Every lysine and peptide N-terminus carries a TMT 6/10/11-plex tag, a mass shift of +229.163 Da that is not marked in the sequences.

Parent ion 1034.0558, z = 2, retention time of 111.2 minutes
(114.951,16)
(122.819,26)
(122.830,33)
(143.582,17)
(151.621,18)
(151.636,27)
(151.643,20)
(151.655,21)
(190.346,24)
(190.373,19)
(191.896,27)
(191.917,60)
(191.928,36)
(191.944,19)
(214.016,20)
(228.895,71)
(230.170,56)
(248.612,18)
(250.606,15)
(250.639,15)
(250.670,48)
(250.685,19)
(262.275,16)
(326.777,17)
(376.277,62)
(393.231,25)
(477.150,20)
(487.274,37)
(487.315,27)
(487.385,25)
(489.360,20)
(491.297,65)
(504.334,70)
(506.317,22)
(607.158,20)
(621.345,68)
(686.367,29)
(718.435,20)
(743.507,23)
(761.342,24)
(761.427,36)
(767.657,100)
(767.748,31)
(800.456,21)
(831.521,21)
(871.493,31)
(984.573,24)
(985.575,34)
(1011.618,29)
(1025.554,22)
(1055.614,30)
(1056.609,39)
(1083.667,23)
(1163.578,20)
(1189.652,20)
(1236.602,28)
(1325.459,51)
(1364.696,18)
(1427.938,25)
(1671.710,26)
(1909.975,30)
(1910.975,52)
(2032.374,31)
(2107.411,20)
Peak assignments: intact tag at 230.170; y1 at 376.277; b1 at 393.231; y2-NH3 at 487.315; y2 at 504.334; b2 at 506.317; b3 at 621.345; y4 at 718.435; y5 at 831.521; precursor-NH3^2 at 1025.554; y8 at 1189.652; b8 at 1236.602
Matches:
1. YLDQETEQLVDQK (0.99)
Chemical formula: C85[13C]8H149N19[15N]2O31; Calculated mass: 2066.0937 Da; Bond coverage: 8 of 12; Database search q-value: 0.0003; Neutral mass: 2066.097 Da; Order not shown by the fragments: Q4-E5, T6-Q8, V10-D11

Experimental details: Source species: Lacticaseibacillus rhamnosus. The peptides result from digestion with trypsin. Peptides were fragmented with HCD.